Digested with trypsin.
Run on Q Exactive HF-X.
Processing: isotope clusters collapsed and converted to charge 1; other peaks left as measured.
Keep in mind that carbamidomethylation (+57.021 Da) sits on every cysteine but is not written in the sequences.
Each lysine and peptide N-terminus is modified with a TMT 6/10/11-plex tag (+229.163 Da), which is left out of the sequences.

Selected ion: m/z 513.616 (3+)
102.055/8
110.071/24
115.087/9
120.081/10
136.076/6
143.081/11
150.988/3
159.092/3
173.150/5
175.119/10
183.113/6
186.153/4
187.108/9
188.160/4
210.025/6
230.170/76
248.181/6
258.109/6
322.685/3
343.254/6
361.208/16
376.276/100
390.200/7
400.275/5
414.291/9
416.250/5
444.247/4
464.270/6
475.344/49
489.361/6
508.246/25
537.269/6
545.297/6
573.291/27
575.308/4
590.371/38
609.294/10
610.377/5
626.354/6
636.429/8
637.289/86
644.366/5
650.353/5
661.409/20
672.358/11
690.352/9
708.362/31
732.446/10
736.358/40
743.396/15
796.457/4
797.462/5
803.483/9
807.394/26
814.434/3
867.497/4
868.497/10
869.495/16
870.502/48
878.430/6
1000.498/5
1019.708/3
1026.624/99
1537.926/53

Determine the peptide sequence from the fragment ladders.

At charge 3+, a precursor m/z of 513.616 gives a neutral mass of 1537.826 Da.

The y series is read from the C-terminus and starts from water plus a proton (19.018):
y1 376.276: +357.258 = K(+229.16)
y2 475.344: +99.068 = V
y3 590.371: +115.027 = D
y4 661.409: +71.038 = A
y5 732.446: +71.037 = A
y6 803.483: +71.037 = A
Step from the final y ion to the whole peptide (MH+): 735.35 = a gap, left open

The b ladder begins at 1.007 (a proton) and is read from the N-terminus:
b1 361.208: +360.201 = M with the terminal +229.16
b2 508.246: +147.038 = M(+15.99)
b3 637.289: +129.043 = E
b4 736.358: +99.069 = V
b5 807.394: +71.036 = A
b6 878.430: +71.036 = A

MM(+15.99)EVAAADVK is the matched peptide, and its calculated mass is 1537.825 Da.

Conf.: firm, 98%
Assignments: y1 +K = 376.276, y2 +V = 475.344, y3 +D = 590.371, y4 +A = 661.409, y5 +A = 732.446, y6 +A = 803.483, b1 +M = 361.208, b2 +M(+15.99) = 508.246, b3 +E = 637.289, b4 +V = 736.358, b5 +A = 807.394, b6 +A = 878.430, b2-64 = 444.247, b3-64 = 573.291, b4-64 = 672.358, b5-64 = 743.396, b6-64 = 814.434, b8-64 = 1000.498, a3 = 609.294, a4 = 708.362, internal-AA-28 = 115.087, internal-AA = 143.081, internal-AAD = 258.109, imm(E) = 102.055, cleaved tag = 230.170